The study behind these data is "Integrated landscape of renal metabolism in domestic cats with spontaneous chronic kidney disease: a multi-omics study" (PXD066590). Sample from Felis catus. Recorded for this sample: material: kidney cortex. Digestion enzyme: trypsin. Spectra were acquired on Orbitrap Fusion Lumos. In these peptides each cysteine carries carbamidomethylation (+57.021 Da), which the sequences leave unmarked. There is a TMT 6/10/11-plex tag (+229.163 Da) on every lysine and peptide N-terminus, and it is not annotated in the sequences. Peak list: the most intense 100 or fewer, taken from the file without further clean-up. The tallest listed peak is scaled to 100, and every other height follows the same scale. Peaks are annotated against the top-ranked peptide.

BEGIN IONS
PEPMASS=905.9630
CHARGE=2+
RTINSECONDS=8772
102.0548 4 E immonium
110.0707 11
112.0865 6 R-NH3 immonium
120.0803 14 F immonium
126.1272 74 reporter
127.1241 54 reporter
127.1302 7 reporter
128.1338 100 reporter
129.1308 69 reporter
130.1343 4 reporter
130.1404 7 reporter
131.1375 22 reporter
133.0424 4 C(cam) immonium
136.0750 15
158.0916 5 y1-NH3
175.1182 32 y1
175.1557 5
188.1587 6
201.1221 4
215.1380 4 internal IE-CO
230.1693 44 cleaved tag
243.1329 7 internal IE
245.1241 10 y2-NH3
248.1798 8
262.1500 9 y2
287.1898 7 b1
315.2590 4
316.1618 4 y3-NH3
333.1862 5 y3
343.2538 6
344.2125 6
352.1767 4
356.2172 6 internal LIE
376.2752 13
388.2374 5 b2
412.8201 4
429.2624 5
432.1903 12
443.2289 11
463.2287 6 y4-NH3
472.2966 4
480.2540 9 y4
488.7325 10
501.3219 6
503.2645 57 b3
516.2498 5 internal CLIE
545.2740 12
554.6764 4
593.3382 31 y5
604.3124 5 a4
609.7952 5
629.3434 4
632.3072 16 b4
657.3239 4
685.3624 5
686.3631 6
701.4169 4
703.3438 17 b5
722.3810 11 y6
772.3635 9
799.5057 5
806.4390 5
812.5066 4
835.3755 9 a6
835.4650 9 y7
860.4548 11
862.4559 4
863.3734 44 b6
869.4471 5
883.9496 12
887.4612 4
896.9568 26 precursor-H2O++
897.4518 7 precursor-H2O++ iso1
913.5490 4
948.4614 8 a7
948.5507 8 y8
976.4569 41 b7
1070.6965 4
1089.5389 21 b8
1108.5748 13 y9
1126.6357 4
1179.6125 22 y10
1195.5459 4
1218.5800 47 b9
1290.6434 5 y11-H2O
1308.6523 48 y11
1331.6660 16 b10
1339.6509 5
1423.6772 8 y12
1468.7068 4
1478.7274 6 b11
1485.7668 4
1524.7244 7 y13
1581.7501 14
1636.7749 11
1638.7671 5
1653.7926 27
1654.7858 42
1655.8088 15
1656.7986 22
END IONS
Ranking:
  GTDEACLIEIFASR | near certain, 99%
Theoretical neutral mass: 1809.9134 Da; Share of listed intensity explained: 72%; Protein match: Annexin (ANXA11, A0ABI7Z3U0); Residues: 313-326; Species: Felis catus; Precursor neutral mass: 1809.911 Da; Termini: one end was not made by the enzyme